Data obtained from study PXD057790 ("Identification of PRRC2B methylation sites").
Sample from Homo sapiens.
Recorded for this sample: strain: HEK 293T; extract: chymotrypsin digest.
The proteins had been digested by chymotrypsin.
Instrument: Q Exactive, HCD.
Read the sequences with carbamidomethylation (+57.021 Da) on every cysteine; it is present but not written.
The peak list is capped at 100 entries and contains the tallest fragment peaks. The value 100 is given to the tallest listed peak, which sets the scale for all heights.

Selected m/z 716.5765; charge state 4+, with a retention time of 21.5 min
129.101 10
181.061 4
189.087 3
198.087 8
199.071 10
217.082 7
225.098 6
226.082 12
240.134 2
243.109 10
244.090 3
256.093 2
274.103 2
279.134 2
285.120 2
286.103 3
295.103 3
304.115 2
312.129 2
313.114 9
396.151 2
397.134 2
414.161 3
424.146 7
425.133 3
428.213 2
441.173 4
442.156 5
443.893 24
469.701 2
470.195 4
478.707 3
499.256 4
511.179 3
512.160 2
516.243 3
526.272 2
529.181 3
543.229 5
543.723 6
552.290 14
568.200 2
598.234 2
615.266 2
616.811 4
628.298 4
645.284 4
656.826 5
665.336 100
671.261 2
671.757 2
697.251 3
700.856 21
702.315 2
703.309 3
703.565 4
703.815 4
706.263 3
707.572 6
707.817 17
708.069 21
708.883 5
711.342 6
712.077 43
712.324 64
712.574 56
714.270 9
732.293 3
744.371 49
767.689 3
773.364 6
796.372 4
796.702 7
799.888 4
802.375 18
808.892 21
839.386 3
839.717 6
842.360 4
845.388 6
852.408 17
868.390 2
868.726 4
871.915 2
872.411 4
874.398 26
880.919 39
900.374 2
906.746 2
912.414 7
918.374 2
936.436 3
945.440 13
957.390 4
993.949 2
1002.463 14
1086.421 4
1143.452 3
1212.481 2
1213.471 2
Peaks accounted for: 189.09 int. SE-CO, 199.07 int. SE-H2O, 217.08 int. SE, 225.10 b2-H2O, 226.08 b2-NH3, 243.11 b2, 244.09 int. NE, 256.09 int. ESG-H2O, 274.10 int. ESG, 279.13 y2, 286.10 int. SES-H2O, 304.12 int. SES, 312.13 b3-H2O, 313.11 b3-NH3, 441.17 b4-H2O, 442.16 b4-NH3, 443.89 y11^3, 478.71 b9-H2O^2, 543.23 b10-H2O^2, 543.72 b10-NH3^2, 552.29 y9^2, 616.81 y10^2, 656.83 y11-NH3^2, 665.34 y11^2, 700.86 y12^2, 711.34 y19^3, 712.08 parent-H2O^4, 712.32 parent-NH3^4, 712.57 parent-NH3^4 iso1, 714.27 b7-H2O, 744.37 y13^2, 773.36 y21^3, 799.89 y14-H2O^2, 802.38 y22^3, 808.89 y14^2, 842.36 b8-H2O, 845.39 y23^3, 852.41 y15^2, 871.92 y16-H2O^2, 872.41 y16-NH3^2, 874.40 y24^3, 880.92 y16^2, 900.37 b18-H2O^2, 912.41 y25^3, 936.44 y17-H2O^2, 945.44 y17^2, 957.39 b9-NH3, 993.95 y18-NH3^2, 1002.46 y18^2, 1143.45 b11-NH3
Likeliest peptide: QNSESGEKNEGSESAPEGQAQQRRPY
Est. probability: 0.99
PTMs: none
Calculated mass: 2862.2765 Da
Error: +0.1 ppm
Explained intensity: 77%
Cleavages seen: 17 of 25
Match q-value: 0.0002
Observed mass: 2862.277 Da
Order not shown by the fragments: G6-E7, G18-R24, P25-Y26